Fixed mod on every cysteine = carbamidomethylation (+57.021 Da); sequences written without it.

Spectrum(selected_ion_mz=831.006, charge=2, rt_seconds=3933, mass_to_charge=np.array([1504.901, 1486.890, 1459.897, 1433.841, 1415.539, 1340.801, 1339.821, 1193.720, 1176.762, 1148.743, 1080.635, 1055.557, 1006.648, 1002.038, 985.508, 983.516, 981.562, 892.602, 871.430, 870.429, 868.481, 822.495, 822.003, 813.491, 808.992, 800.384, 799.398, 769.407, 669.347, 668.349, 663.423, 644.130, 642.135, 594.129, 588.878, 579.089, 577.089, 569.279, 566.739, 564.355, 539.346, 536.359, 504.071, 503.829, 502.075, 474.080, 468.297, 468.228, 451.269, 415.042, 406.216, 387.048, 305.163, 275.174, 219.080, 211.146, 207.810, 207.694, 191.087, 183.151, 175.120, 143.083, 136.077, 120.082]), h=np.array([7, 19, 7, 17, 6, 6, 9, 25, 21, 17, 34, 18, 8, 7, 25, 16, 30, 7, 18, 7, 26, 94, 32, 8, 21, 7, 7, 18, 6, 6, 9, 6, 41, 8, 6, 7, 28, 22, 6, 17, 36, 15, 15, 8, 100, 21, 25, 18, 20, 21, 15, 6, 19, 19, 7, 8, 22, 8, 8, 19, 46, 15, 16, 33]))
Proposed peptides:
1. PLTRLVLVNAVYFR 99%
PTMs: none
Elemental formula: C79H129N21O18
Theoretical neutral mass: 1659.9824 Da
Explained intensity: 52%
Backbone bonds with an ion: 11 of 13
Source protein: Serpin B6 (SERPINB6, P35237)
Protein positions: 157-170
Species: Homo sapiens
Order not fixed by the main ion series: P1-L2, T3-R4
Matched peaks:
  120.08 immonium F
  136.08 immonium Y
  175.12 y1
  183.15 a2
  211.15 b2
  305.16 y2-NH3
  451.27 b4-NH3
  468.23 y3-NH3
  468.30 b4
  503.83 b9 2+
  539.35 b10 2+
  564.36 b5-NH3
  588.88 b11 2+
  663.42 b6-NH3
  769.41 y6
  822.00 parent-H2O 2+
  822.50 parent-NH3 2+
  868.48 y7
  892.60 b8
  981.56 y8
  1006.65 b9
  1080.64 y9
  1176.76 b11
  1193.72 y10
  1339.82 b12
  1433.84 y12-NH3
  1486.89 b13

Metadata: Material from Homo sapiens was analysed. The experiment used HCD for fragmentation.